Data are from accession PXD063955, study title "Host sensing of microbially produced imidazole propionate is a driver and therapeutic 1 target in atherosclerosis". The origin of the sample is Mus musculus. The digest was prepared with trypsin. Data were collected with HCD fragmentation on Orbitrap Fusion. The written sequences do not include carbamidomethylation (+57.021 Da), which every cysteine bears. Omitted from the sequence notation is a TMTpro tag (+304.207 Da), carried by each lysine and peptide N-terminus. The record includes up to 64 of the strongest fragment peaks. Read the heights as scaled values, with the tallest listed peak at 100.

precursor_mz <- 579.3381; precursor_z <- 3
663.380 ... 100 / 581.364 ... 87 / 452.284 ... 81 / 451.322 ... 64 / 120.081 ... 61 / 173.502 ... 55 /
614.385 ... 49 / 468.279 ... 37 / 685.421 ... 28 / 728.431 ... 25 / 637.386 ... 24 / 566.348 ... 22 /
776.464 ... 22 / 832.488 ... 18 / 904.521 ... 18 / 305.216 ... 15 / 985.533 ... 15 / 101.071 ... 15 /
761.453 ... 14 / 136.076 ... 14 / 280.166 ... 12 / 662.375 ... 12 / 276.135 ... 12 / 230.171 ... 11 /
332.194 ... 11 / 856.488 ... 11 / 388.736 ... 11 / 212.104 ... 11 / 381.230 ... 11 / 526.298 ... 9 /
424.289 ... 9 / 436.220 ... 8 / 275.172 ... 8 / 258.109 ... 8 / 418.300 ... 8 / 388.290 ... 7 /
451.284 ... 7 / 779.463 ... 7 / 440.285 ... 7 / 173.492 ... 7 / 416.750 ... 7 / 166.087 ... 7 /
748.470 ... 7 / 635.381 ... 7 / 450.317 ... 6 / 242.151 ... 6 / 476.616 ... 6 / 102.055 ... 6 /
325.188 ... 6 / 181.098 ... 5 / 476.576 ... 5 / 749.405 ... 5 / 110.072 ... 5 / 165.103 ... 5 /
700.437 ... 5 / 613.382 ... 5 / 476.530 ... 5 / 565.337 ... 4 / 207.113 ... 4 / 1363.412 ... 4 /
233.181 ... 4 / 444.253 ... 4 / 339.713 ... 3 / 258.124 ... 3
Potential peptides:
1) FPNLQFAYK (very strong, 99%)
Molecular formula: C72[13C]14H128N14[15N]4O19
Intensity explained: 51%
Bond coverage: 7 of 8
Protein match: Structural maintenance of chromosomes protein 2 (Smc2, Q8CG48)
Residues: 503-511
Species: Mus musculus
Neutral mass: 1734.992 Da
Order not shown by the fragments: P2-N3
Annotated peaks: [(101.071, "imm. Q"), (120.081, "imm. F"), (136.076, "imm. Y"), (212.104, "internal-PN"), (242.151, "internal-LQ"), (276.135, "internal-QF"), (305.216, "tag ion"), (325.188, "internal-PNL"), (416.750, "y4++"), (424.289, "a1"), (451.322, "y1"), (452.284, "b1"), (614.385, "y2"), (635.381, "a3"), (663.380, "b3"), (685.421, "y3"), (748.470, "a4"), (776.464, "b4"), (832.488, "y4"), (904.521, "b5")]